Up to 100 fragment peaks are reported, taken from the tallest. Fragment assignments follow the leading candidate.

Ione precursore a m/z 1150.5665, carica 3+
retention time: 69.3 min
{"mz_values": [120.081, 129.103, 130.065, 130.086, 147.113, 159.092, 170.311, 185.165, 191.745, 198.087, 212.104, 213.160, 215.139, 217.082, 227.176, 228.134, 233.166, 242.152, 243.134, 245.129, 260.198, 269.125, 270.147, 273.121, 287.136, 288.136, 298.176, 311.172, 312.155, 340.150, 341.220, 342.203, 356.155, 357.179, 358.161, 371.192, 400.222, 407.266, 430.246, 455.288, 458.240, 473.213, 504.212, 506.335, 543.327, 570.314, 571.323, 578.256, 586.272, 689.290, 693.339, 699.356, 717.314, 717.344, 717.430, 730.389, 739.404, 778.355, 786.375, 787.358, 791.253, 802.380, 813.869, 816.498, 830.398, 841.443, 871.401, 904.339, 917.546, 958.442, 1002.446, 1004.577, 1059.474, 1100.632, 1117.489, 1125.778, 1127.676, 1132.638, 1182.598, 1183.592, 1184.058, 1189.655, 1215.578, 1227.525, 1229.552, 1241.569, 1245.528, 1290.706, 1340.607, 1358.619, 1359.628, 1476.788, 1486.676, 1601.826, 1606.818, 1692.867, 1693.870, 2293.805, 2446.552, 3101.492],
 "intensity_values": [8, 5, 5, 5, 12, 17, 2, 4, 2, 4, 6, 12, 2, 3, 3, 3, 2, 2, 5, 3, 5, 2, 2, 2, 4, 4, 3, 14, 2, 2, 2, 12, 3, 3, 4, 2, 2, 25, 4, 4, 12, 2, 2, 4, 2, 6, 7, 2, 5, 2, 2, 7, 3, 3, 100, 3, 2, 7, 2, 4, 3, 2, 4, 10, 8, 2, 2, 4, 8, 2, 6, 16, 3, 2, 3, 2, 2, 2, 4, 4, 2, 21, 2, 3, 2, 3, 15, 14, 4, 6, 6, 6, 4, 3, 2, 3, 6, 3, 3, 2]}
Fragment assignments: 147.113 -> y1; 260.198 -> y2; 407.266 -> y3; 506.335 -> y4; 717.430 -> y6; 816.498 -> y7; 917.546 -> y8; 1004.577 -> y9; 1132.638 -> y10; 1189.655 -> y11; 1290.706 -> y12; 1476.788 -> y13; 1692.867 -> y15; 213.160 -> b2; 342.203 -> b3; 455.288 -> b4; 570.314 -> b5; 699.356 -> b6; 830.398 -> b7; 1002.446 -> b9; 1059.474 -> b10; 1245.528 -> b12; 1358.619 -> b13; 1486.676 -> b14; 129.103 -> y1-H2O; 130.086 -> y1-NH3; 730.389 -> y13-NH3++; 1227.525 -> b12-H2O; 1340.607 -> b13-H2O; 185.165 -> a2; 212.104 -> internal-PN; 215.139 -> internal-LE-CO; 217.082 -> internal-SE; 242.152 -> internal-IQ; 243.134 -> internal-LE; 269.125 -> internal-QSA-H2O; 273.121 -> internal-GQS; 287.136 -> internal-QSA; 288.136 -> internal-WT; 298.176 -> internal-TVP; 311.172 -> internal-VPN; 340.150 -> internal-ELD-H2O; 357.179 -> internal-GGEI; 358.161 -> internal-ELD; 371.192 -> internal-EIQ; 400.222 -> internal-IQSA; 458.240 -> internal-PNVF; 473.213 -> internal-WTGQ; 504.212 -> internal-SEWT; 571.323 -> internal-PNVFI; 120.081 -> immonium F; 159.092 -> immonium W; 1359.628 -> b13 M+1
Top candidate: VLELDEMGDGGEIQSALSEWTGQSTVPNVFIK [0.99]
Chemical formula: C151H237N37O53S | Calculated mass: 3448.6708 Da | Error: +2.0 ppm | Explained intensity: 77% | Cleavages seen: 24 of 31 | Neutral mass: 3448.678 Da | Order taken from the database: V1-L2, G8-D9, G11-E12, S15-L17, S18-E19, P27-N28

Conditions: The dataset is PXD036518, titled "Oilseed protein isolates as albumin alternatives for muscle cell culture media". Conditions of this sample: organism: Brassica napus; material: rapeseed protein isolate; extract: alkaline extraction, acid precipitation, soluble at pH 7.2, ultrafiltration 3 kDa. enzyme=trypsin. How were the spectra acquired? On Orbitrap Exploris 480, using HCD.